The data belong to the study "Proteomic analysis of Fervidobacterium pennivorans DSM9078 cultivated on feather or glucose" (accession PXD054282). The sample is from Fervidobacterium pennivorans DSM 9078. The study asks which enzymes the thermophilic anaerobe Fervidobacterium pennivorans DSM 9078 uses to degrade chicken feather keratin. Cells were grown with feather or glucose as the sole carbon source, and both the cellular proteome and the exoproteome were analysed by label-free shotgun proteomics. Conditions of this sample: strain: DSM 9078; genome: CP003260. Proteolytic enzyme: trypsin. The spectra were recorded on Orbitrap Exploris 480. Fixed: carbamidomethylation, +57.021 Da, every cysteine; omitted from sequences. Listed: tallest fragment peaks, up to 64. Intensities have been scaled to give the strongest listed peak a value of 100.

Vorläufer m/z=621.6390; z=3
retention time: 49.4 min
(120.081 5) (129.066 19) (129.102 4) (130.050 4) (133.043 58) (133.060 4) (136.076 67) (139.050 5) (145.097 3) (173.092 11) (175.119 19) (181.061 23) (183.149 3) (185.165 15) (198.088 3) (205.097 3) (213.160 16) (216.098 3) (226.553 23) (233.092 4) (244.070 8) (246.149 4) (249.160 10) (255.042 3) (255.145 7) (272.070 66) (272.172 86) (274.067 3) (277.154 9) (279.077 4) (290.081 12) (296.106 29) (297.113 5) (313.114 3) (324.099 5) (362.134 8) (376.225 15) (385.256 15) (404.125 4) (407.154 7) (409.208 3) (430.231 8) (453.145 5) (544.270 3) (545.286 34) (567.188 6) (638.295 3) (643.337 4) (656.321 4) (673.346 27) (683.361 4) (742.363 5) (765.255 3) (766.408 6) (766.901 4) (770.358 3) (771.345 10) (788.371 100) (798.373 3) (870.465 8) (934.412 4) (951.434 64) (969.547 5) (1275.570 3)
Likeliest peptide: LVEFVESNFDGAHKDR
Confidence: 90%
Modified residues: none | Formula: C82H123N23O27 | Calculated mass: 1861.8959 Da | Precursor error: -0.4 ppm | Intensity explained: 7% | Backbone bonds with an ion: 4 of 15 | Source protein: Uncharacterized protein (Ferpe_0003, H9U9H3) | Protein positions: 499-514 | Neutral mass: 1861.895 Da | Residues the ladder does not order: L1-V2, E3-V5, E6-D10, G11-D15
Assigned peaks:
  120.08 Imm-F
  175.12 y1
  185.17 a2
  213.16 b2
  638.30 y11^2+
  683.36 y6
  1275.57 y11